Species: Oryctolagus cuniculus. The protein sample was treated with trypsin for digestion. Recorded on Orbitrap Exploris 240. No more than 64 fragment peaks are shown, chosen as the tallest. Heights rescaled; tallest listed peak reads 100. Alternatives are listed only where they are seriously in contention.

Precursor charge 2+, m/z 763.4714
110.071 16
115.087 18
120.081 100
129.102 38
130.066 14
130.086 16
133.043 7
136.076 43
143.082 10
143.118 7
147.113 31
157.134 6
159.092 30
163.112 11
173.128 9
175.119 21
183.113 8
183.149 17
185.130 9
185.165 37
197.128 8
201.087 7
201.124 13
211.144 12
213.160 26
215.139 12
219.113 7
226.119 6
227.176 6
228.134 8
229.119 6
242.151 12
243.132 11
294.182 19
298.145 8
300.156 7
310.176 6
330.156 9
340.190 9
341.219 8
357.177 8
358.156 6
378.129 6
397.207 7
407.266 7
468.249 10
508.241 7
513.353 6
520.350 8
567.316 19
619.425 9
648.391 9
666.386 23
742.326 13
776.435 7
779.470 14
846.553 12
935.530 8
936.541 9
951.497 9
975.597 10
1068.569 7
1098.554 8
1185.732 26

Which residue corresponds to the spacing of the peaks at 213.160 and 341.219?
Observed difference: 128.059. Matching residue: glutamine (Q). Residue mass: 128.059.

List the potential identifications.
VLQPLEGAVVIIFK
Confidence: 0.99

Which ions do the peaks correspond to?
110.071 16 unassigned
115.087 18 unassigned
120.081 100 immonium F
129.102 38 y1-H2O
130.066 14 unassigned
130.086 16 y1-NH3
133.043 7 unassigned
136.076 43 unassigned
143.082 10 unassigned
143.118 7 unassigned
147.113 31 y1
157.134 6 unassigned
159.092 30 unassigned
163.112 11 unassigned
173.128 9 unassigned
175.119 21 unassigned
183.113 8 unassigned
183.149 17 unassigned
185.130 9 unassigned
185.165 37 a2
197.128 8 unassigned
201.087 7 unassigned
201.124 13 unassigned
211.144 12 unassigned
213.160 26 b2
215.139 12 unassigned
219.113 7 unassigned
226.119 6 unassigned
227.176 6 unassigned
228.134 8 int(GAV)
229.119 6 unassigned
242.151 12 unassigned
243.132 11 unassigned
294.182 19 y2
298.145 8 unassigned
300.156 7 int(LEG)
310.176 6 unassigned
330.156 9 unassigned
340.190 9 int(PLE)
341.219 8 b3
357.177 8 int(EGAV)
358.156 6 unassigned
378.129 6 unassigned
397.207 7 int(PLEG)
407.266 7 y3
468.249 10 int(QPLE)
508.241 7 unassigned
513.353 6 unassigned
520.350 8 y4
567.316 19 int(PLEGAV)
619.425 9 y5
648.391 9 y12-H2O(2+)
666.386 23 unassigned
742.326 13 unassigned
776.435 7 unassigned
779.470 14 unassigned
846.553 12 y8
935.530 8 unassigned
936.541 9 unassigned
951.497 9 unassigned
975.597 10 y9
1068.569 7 unassigned
1098.554 8 unassigned
1185.732 26 y11

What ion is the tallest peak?
Peak at m/z 120.081, assigned immonium F: the immonium ion of phenylalanine.